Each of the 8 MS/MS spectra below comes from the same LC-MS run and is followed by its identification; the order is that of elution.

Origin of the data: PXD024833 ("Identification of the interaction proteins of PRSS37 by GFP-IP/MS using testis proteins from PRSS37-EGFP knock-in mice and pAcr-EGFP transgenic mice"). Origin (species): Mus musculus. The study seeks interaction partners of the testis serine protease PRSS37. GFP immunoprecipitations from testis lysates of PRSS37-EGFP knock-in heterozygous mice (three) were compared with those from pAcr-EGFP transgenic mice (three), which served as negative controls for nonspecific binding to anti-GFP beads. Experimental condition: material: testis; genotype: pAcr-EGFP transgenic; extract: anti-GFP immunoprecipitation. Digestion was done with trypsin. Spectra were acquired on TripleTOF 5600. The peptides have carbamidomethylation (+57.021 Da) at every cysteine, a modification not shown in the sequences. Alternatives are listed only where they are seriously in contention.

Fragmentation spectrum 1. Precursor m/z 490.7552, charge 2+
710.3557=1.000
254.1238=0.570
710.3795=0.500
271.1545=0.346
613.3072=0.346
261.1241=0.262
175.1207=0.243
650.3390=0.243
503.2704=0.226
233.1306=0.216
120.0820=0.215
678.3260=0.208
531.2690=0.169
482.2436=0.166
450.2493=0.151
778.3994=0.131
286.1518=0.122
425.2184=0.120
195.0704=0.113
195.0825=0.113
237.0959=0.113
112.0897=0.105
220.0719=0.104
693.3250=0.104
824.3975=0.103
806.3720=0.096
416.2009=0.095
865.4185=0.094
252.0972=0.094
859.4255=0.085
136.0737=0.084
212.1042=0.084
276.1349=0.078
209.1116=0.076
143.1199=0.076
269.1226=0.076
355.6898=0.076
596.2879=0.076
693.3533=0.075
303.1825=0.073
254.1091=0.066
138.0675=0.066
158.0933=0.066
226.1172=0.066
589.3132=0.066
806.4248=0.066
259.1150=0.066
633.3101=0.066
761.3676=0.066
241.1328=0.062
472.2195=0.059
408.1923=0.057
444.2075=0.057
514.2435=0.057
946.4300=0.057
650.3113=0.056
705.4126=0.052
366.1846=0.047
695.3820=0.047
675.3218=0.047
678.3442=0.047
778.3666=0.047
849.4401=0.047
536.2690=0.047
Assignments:
m/z 120.08: Imm-F
m/z 136.07: Imm-Y
m/z 158.09: y1-17
m/z 175.12: y1
m/z 233.13: int PY-28
m/z 254.12: b2-17
m/z 261.12: int PY
m/z 271.15: b2
m/z 276.13: int FQ
m/z 286.15: y2-17
m/z 303.18: y2
m/z 355.69: y5(2+)
m/z 425.22: y6-17(2+)
m/z 450.25: y3
m/z 482.24: parent-17(2+)
m/z 514.24: b4-17
m/z 531.27: b4
m/z 596.29: y4-17
m/z 613.31: y4
m/z 678.34: b5
m/z 693.33: y5-17
m/z 710.36: y5
m/z 849.44: y6-17
Leading candidate: NRPYFQR, secure, 99%
Calculated monoisotopic mass: 979.4988 Da | Share of listed intensity explained: 54% | Bonds covered: 5 of 6 | Protein: Y-box-binding protein 2 (Ybx2, Q9Z2C8) | Taxon: Mus musculus

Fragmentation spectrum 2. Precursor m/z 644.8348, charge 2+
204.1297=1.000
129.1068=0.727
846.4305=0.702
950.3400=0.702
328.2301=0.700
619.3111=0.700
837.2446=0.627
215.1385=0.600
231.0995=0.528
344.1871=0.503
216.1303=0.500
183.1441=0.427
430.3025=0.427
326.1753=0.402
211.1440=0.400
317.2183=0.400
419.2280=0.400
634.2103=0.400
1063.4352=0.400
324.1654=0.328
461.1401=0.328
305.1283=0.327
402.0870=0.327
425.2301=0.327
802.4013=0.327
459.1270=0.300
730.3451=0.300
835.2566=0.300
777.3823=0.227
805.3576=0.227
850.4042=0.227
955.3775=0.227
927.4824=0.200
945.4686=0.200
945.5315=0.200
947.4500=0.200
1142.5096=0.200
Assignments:
m/z 231.10: b2
m/z 326.18: b3-18
m/z 344.19: b3
m/z 419.23: y4
m/z 619.31: y6
m/z 730.35: y7-17
m/z 846.43: y8
m/z 927.48: b9
Leading candidate: ETIVVQAEGQSK, secure, 99%
Calculated monoisotopic mass: 1287.6670 Da | Share of listed intensity explained: 24% | Bonds covered: 6 of 11 | Protein: Coiled-coil domain-containing protein 40 (Ccdc40, Q8BI79) | Taxon: Mus musculus

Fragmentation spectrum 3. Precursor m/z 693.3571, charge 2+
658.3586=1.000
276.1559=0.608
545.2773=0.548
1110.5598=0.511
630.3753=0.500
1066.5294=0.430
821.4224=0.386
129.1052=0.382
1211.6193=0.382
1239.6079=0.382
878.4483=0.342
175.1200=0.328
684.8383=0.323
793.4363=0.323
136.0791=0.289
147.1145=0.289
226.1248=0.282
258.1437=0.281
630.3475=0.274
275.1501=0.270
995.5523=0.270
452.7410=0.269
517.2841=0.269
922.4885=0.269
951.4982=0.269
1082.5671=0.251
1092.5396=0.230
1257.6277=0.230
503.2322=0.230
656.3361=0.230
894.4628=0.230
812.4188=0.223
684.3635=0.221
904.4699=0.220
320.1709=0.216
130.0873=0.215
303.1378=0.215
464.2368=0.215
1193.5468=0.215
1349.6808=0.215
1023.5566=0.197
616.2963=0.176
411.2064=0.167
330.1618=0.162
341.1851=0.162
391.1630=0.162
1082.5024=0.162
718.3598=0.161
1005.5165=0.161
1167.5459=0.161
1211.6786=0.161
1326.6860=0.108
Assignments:
m/z 130.09: y1-17
m/z 147.11: y1
m/z 258.14: y2-18
m/z 276.16: y2
m/z 320.17: b2
m/z 452.74: b7-18(2+)
m/z 464.24: y4
m/z 545.28: b4
m/z 630.38: a5
m/z 658.36: b5
m/z 684.36: parent-18(2+)
m/z 684.84: parent-17(2+)
m/z 793.44: a6
m/z 821.42: b6
m/z 904.47: b7-18
m/z 922.49: b7
m/z 1005.52: b8-18
m/z 1066.53: y9
m/z 1082.57: a9
m/z 1092.54: b9-18
m/z 1110.56: b9
m/z 1239.61: b10
Leading candidate: RYPQIYTTSEK, secure, 99%
Calculated monoisotopic mass: 1384.6987 Da | Share of listed intensity explained: 53% | Bonds covered: 7 of 10 | Protein: ATPase family AAA domain-containing protein 2 (Atad2, Q8CDM1) | Taxon: Mus musculus

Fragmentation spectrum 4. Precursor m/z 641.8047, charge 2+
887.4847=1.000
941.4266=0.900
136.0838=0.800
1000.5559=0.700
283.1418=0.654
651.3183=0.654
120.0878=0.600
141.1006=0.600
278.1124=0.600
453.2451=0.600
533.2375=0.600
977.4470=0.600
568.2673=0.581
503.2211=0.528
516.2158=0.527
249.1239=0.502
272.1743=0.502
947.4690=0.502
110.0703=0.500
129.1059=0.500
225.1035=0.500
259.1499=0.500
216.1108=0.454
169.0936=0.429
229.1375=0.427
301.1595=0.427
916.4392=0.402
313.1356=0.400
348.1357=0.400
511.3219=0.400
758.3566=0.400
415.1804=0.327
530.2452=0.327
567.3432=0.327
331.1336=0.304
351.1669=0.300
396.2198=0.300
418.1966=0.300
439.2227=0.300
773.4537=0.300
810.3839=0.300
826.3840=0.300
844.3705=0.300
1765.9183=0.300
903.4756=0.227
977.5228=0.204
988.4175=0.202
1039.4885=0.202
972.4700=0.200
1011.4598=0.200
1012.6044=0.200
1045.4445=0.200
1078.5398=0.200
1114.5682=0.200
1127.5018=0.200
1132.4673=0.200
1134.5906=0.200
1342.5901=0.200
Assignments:
m/z 439.22: b4
m/z 568.27: y4
m/z 826.38: b7-18
m/z 844.37: b7
m/z 941.43: y7
Leading candidate: QNVPFEEYTR, probable, 90%
Calculated monoisotopic mass: 1281.5990 Da | Share of listed intensity explained: 10% | Bonds covered: 4 of 9 | Protein: Centrosomal protein of 83 kDa (Cep83, Q9D5R3) | Taxon: Mus musculus

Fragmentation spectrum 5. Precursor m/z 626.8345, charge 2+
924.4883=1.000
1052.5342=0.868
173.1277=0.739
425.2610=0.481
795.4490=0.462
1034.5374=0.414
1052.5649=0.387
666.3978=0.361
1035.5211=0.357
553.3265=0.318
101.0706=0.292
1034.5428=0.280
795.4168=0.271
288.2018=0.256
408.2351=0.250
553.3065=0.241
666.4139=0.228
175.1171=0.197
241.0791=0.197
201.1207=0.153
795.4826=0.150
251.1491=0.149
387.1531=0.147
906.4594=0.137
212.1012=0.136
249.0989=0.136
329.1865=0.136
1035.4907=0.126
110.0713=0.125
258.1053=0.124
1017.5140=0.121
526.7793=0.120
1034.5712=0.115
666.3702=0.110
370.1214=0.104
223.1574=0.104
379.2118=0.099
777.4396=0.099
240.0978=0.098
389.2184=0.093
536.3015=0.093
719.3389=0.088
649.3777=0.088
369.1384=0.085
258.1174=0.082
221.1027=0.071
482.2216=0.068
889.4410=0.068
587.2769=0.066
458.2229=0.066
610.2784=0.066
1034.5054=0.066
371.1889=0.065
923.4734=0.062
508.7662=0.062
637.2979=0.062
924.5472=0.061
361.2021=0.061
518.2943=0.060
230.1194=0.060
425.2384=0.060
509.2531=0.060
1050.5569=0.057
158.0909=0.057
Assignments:
m/z 101.07: Imm-Q
m/z 110.07: Imm-H
m/z 158.09: y1-17
m/z 173.13: a2
m/z 175.12: y1
m/z 201.12: b2
m/z 251.15: int HL
m/z 288.20: y2
m/z 329.19: b3
m/z 369.14: int QEE-18
m/z 371.19: int IQE
m/z 387.15: int QEE
m/z 389.22: y6-18(2+)
m/z 408.24: y3-17
m/z 425.26: y3
m/z 458.22: b4
m/z 526.78: y8(2+)
m/z 536.30: y4-17
m/z 553.33: y4
m/z 587.28: b5
m/z 649.38: y5-17
m/z 666.40: y5
m/z 777.44: y6-18
m/z 795.45: y6
m/z 924.49: y7
m/z 1034.54: y8-18
m/z 1035.52: y8-17
m/z 1052.53: y8
Leading candidate: SIQEELQHLR, secure, 99%
Calculated monoisotopic mass: 1251.6571 Da | Share of listed intensity explained: 64% | Bonds covered: 8 of 9 | Protein: Plectin (Plec, Q9QXS1) | Taxon: Mus musculus

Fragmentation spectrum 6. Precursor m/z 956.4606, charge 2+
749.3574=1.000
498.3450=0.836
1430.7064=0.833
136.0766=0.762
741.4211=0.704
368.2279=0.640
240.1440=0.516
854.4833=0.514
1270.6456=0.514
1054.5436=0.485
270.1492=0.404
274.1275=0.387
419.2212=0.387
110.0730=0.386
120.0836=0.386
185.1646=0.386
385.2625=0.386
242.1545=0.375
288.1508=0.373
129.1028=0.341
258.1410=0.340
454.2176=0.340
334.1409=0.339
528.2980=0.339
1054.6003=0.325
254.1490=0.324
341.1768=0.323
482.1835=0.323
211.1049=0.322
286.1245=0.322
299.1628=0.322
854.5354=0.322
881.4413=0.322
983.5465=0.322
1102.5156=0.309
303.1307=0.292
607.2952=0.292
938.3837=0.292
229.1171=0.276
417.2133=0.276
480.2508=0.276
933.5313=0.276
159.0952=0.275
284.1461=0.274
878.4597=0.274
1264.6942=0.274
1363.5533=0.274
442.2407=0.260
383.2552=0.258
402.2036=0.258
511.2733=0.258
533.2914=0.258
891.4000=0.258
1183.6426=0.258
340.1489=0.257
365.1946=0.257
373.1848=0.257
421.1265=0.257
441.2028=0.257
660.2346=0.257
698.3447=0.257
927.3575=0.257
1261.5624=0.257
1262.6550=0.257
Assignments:
m/z 120.08: Imm-F
m/z 136.08: Imm-Y
m/z 242.15: int LGA
m/z 368.23: y3-17
m/z 385.26: y3
m/z 498.35: y4
m/z 741.42: y7
m/z 983.55: y9
m/z 1054.60: y10
m/z 1183.64: y11
m/z 1270.65: y12
m/z 1430.71: y13
Leading candidate: GGGYFCSEAELGADLPLR, probable, 90%
Calculated monoisotopic mass: 1910.8833 Da | Share of listed intensity explained: 27% | Bonds covered: 8 of 17 | Protein: Spermatogenesis-associated protein 20 (Spata20, Q80YT5) | Taxon: Mus musculus

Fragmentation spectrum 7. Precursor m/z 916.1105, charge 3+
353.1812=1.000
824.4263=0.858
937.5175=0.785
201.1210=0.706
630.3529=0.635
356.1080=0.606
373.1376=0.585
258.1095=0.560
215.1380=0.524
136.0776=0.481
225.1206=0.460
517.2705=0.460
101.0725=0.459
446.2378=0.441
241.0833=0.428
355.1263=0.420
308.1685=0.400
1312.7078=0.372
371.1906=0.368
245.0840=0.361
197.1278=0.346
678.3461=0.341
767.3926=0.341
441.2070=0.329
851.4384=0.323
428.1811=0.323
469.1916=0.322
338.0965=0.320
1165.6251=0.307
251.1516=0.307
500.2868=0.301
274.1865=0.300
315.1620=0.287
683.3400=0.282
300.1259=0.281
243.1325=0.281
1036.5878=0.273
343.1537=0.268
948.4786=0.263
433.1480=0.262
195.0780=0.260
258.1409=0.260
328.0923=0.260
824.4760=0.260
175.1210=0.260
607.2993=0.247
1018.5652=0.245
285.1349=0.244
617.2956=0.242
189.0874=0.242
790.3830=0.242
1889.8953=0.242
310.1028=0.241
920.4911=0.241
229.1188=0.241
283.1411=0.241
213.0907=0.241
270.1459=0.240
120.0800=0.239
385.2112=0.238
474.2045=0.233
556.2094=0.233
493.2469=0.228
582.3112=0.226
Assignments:
m/z 120.08: Imm-F
m/z 201.12: y2-17
m/z 215.14: a2
m/z 225.12: b2-18
m/z 243.13: b2
m/z 308.17: int IGH
m/z 315.16: y3-17
m/z 353.18: b3-18
m/z 371.19: b3
m/z 446.24: y4
m/z 517.27: y5
m/z 630.35: y6
m/z 824.43: y8
m/z 920.49: y9-17
m/z 937.52: y9
m/z 1036.59: y10
m/z 1165.63: y11
Leading candidate: ELQEDIQSM[Oxidation]ENTFEVIGHLANNAK, probable, 90%
Calculated monoisotopic mass: 2745.2916 Da | Share of listed intensity explained: 36% | Bonds covered: 9 of 23 | Protein: Coiled-coil domain-containing protein 39 (Ccdc39, Q9D5Y1) | Taxon: Mus musculus

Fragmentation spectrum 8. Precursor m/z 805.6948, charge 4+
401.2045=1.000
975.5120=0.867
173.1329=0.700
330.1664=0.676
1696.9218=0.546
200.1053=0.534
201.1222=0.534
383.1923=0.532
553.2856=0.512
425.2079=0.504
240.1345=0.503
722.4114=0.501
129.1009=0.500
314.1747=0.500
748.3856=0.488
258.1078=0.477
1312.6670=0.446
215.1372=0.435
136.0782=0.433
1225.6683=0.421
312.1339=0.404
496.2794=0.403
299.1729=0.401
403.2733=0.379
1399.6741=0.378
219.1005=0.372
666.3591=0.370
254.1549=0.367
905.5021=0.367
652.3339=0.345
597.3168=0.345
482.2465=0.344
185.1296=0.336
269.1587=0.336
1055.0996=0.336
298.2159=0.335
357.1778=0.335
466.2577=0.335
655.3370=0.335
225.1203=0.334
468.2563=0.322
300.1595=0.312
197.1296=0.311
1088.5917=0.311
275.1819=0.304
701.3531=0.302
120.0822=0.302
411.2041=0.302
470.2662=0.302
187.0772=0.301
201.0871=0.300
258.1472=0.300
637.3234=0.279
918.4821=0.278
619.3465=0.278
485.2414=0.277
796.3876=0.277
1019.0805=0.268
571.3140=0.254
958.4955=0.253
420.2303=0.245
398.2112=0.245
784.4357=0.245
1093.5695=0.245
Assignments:
m/z 129.10: y1-18
m/z 201.12: b2
m/z 258.11: int GEA
m/z 258.15: y2-17
m/z 299.17: int AQV
m/z 330.17: b3
m/z 357.18: int GLGE
m/z 383.19: b4-18
m/z 401.20: b4
m/z 403.27: y3
m/z 496.28: b5-18
m/z 619.35: y5
m/z 748.39: y6
m/z 905.50: y17(2+)
m/z 918.48: y8
m/z 958.50: y9-17
m/z 975.51: y9
m/z 1019.08: y19(2+)
m/z 1088.59: y10
m/z 1225.67: y11
m/z 1312.67: y12
m/z 1696.92: y16
Leading candidate: SLEAIELGLGEAQVILALSSHLGAVESEKQK, probable, 90%
Calculated monoisotopic mass: 3218.7398 Da | Share of listed intensity explained: 40% | Bonds covered: 14 of 30 | Protein: Kinesin light chain 2 (Klc2, O88448) | Taxon: Mus musculus